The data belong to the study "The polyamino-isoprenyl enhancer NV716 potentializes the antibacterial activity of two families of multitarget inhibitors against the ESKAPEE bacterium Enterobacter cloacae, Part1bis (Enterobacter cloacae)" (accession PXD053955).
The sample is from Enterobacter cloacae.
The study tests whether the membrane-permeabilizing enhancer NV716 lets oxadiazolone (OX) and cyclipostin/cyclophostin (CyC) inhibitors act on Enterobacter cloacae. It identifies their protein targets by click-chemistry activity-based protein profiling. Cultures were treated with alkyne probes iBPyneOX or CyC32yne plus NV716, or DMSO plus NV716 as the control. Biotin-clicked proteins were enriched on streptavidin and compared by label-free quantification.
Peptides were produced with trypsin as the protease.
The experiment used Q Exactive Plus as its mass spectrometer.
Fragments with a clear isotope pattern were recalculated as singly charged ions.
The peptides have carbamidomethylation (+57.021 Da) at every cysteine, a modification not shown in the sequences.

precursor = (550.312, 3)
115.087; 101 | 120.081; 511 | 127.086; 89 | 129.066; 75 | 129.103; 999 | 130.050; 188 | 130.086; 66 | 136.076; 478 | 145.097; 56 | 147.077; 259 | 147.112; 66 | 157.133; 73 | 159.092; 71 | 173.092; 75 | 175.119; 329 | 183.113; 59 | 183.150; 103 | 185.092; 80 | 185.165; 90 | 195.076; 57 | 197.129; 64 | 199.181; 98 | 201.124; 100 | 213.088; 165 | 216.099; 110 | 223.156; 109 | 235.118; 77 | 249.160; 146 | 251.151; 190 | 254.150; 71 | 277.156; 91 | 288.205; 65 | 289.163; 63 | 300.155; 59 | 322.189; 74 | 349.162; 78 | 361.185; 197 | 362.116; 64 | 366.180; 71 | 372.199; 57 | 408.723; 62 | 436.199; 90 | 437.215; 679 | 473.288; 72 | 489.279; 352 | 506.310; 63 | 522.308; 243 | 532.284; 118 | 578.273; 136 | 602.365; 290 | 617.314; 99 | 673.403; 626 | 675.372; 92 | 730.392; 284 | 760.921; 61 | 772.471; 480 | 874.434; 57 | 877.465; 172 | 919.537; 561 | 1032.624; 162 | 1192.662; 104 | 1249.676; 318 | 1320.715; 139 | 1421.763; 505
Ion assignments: {"y1": 175.119, "y3": 361.185, "y4": 489.279, "y5": 602.365, "y6": 673.403, "y7": 772.471, "y8": 919.537, "y9": 1032.624, "y10": 1192.662, "y11": 1249.676, "y12": 1320.715, "y13": 1421.763, "y14++": 760.921, "b6": 617.314, "b7": 730.392, "b8": 877.465, "b6-H2O++": 300.155, "internal-AG": 129.066, "internal-TA-CO": 145.097, "internal-TA": 173.092, "internal-VT-H2O": 183.113, "internal-VT": 201.124, "F immonium": 120.081}
Sequences that fit:
- KVTAGCLFVALKGER, probability 99%
PTMs: only the fixed ones; Formula: C73H125N21O20S; Source protein: UDP-N-acetylmuramoyl-tripeptide--D-alanyl-D-alanine ligase (murF, A0AA42QVY6); Stretches of unproven order: G13-E14